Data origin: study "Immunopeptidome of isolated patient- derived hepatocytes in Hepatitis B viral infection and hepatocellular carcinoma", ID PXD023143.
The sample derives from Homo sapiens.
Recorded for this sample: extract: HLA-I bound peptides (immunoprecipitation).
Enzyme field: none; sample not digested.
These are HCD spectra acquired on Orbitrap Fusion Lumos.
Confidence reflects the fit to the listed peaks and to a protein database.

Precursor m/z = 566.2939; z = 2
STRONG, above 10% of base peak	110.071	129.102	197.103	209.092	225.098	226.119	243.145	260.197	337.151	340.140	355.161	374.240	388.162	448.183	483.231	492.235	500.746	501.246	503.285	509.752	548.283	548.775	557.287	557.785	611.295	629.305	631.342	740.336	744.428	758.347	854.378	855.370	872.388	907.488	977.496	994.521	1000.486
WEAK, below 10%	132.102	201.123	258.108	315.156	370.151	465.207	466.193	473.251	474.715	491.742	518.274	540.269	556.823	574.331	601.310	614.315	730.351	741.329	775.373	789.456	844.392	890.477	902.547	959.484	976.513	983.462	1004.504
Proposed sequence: HSYLQENKI [confident]
Mods: none | Formula: C50H78N14O16 | Precursor error: +1.1 ppm | Matched intensity: 71% | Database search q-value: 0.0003 | Source protein: NEDD4-binding protein 2-like 2 (N4BP2L2, Q92802) | Protein's organism: Homo sapiens | Measured neutral mass: 1130.573 Da | Order taken from the database: none
Marked peaks:
  110.07 immonium H
  132.10 y1
  197.10 a2
  225.10 b2
  243.15 int. NK
  258.11 int. QE
  260.20 y2
  315.16 b5++
  370.15 b3-H2O
  374.24 y3
  388.16 b3
  473.25 a4
  483.23 b4-H2O
  491.74 b8-H2O++
  492.24 b8-NH3++
  500.75 b8++
  501.25 b4
  503.29 y4
  557.29 precursor-H2O++
  557.79 precursor-NH3++
  601.31 a5
  611.30 b5-H2O
  614.32 y5-NH3
  629.31 b5
  631.34 y5
  730.35 a6
  740.34 b6-H2O
  744.43 y6
  758.35 b6
  844.39 a7
  854.38 b7-H2O
  855.37 b7-NH3
  872.39 b7
  907.49 y7
  976.51 y8-H2O
  977.50 y8-NH3
  983.46 b8-NH3
  994.52 y8
  1000.49 b8